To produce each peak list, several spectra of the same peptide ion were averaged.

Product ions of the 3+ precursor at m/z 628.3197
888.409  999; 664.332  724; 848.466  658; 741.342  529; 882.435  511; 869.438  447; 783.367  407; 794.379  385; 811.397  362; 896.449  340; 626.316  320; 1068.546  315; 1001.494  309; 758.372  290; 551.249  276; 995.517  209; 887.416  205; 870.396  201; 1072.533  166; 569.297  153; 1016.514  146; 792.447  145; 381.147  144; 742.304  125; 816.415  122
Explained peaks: 569.297 -> y5, 626.316 -> y6 +G, 741.342 -> y7 +D, 888.409 -> y8 +F, 1001.494 -> y9 +I, 1072.533 -> y10 +A, 816.415 -> y15^2+, 381.147 -> b3 +NHE, 551.249 -> b5 +LG, 664.332 -> b6 +L, 811.397 -> b7 +F, 882.435 -> b8 +A, 995.517 -> b9 +I, 870.396 -> y8-H2O, 794.379 -> b7-NH3
Putative peptide: NHELGLFAIFDGHLGDK, probability 99%
Formula: C86H127N23O25 | Bonds covered: 10 of 16

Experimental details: The sample is from Zea mays. Fragmentation: CID.